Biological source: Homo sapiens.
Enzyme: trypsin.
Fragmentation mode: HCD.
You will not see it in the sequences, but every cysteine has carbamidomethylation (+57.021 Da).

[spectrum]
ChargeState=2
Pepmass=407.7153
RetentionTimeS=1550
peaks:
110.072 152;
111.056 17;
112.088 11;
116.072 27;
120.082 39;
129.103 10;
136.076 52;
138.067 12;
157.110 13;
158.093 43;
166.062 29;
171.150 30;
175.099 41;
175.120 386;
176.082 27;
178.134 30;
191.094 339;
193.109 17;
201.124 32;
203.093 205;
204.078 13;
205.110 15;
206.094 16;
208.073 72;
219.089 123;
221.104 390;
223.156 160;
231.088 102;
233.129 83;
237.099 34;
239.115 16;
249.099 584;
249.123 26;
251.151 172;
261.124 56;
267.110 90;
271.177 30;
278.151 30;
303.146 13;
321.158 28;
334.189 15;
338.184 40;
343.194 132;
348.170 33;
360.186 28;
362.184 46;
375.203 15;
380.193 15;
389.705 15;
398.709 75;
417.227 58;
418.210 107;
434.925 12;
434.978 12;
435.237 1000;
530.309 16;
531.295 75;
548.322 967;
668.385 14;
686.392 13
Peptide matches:
#1 [Acetyl]-SHLPYR - 98%
PTMs: acetylation on the N-terminus; Theoretical neutral mass: 813.4133 Da; Error: +3.3 ppm; Intensity explained: 70%; Bond coverage: 5 of 5; Neutral mass: 813.416 Da
Fragment assignments: y1 175.120 | y2 338.184 | y3 435.237 | y4 548.322 | y5++ 343.194 | b2 267.110 | b3 380.193 | y1-H2O 157.110 | y1-NH3 158.093 | y2-NH3 321.158 | y3-H2O 417.227 | y3-NH3 418.210 | y4-H2O 530.309 | y4-NH3 531.295 | b2-H2O 249.099 | b3-H2O 362.184 | a2 239.115 | parent-H2O++ 398.709 | internal HL-CO 223.156 | internal PY-CO 233.129 | internal HL 251.151 | internal PY 261.124 | imm H 110.072 | imm R-NH3 112.088 | imm Y 136.076